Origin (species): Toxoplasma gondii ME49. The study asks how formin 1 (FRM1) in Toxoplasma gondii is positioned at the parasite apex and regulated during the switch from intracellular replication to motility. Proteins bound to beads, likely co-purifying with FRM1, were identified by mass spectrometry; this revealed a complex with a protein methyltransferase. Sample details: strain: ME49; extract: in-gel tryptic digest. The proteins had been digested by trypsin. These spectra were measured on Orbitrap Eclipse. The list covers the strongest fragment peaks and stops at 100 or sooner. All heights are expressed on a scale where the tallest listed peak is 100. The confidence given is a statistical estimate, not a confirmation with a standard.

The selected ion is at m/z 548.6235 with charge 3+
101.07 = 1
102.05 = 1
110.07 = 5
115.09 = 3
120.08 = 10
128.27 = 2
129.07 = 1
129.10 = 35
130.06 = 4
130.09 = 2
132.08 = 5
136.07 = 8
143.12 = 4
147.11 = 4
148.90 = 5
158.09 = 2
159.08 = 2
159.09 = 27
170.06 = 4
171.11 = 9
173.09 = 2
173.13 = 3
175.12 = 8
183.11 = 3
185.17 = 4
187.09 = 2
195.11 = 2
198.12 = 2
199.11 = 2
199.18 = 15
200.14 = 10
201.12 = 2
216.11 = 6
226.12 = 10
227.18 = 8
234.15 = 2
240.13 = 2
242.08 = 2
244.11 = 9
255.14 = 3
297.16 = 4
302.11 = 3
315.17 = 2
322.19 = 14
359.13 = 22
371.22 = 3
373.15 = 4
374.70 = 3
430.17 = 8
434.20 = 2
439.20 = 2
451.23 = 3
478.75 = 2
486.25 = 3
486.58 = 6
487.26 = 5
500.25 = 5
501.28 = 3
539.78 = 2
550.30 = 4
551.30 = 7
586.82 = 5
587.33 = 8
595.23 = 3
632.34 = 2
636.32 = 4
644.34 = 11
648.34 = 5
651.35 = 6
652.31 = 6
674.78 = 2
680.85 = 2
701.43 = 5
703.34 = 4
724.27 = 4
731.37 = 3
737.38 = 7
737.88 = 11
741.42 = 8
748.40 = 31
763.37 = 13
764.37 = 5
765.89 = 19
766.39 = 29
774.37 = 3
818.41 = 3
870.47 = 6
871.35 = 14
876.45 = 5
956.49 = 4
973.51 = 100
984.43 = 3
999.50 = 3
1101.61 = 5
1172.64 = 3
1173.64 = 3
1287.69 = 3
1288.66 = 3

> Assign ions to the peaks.
y1 = 175.12 | y2 = 322.19 | y3 = 451.23 | y3^2+ = 226.12 | y4 = 550.30 | y5 = 651.35 | y6 = 748.40 | y6^2+ = 374.70 | y7 = 876.45 | y8 = 973.51 | y8^2+ = 487.26 | y9 = 1101.61 | y9^2+ = 551.30 | y10 = 1172.64 | y10^2+ = 586.82 | y11^2+ = 644.34 | y12^2+ = 737.38 | y13^2+ = 765.89 | b2 = 171.11 | y1-17 = 158.09 | y3-17 = 434.20 | y6-17 = 731.37 | y8-17 = 956.49 | y8-17^2+ = 478.75 | a2 = 143.12 | TV-28 internal = 173.13 | TV-18 internal = 183.11 | PT internal = 199.11 | AK internal = 200.14 | TV internal = 201.12 | GW-28 internal = 216.11 | GW internal = 244.11 | WD internal = 302.11 | DAK internal = 315.17 | GWD internal = 359.13 | WDA internal = 373.15 | GWDA internal = 430.17 | imm(Q) = 101.07 | imm(E) = 102.05 | imm(F) = 120.08 | imm(W) = 159.09 | y12^2+ 13C = 737.88 | y13^2+ 13C = 766.39 | y10 13C = 1173.64

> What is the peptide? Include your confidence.
  IGWDAKPQPTVEFR: 99%

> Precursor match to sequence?
The expected m/z is 548.6229, making the error +1.2 ppm.